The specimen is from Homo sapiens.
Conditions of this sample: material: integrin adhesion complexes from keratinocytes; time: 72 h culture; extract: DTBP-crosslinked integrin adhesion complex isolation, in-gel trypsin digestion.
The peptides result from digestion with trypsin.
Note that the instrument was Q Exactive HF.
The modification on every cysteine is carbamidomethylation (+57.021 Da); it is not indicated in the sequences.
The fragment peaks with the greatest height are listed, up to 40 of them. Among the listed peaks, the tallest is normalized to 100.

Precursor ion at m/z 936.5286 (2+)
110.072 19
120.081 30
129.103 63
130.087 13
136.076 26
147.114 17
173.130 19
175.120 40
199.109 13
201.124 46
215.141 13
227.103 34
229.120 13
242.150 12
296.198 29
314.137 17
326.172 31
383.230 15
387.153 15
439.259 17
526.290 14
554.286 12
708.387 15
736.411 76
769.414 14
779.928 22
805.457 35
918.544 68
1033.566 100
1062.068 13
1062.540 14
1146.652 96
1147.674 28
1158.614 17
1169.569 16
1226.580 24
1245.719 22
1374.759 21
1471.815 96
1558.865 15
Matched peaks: 175.12: y1; 805.46: y7; 918.54: y8; 1033.57: y9; 1146.65: y10; 1245.72: y11; 1374.76: y12; 1471.82: y13; 736.41: y13++; 779.93: y14++; 201.12: b2; 296.20: b3-H2O; 383.23: b4-H2O; 173.13: a2; 199.11: int PE-CO; 215.14: int LT; 227.10: int PE; 229.12: int EV; 314.14: int SPE; 326.17: int PEV; 439.26: int PEVL; 554.29: int PEVLD
Best candidate: LSLSPEVLDLTSNSLKR
Certainty: confident
Chemical formula: C81H142N22O28; Precursor mass error: +3.3 ppm; Intensity explained: 70%; Bond coverage: 10 of 16; Protein match: Laminin subunit alpha-3 (LAMA3, Q16787); Protein's organism: Homo sapiens; Precursor neutral mass: 1871.043 Da; Residues the ladder does not order: L1-S2, T11-K16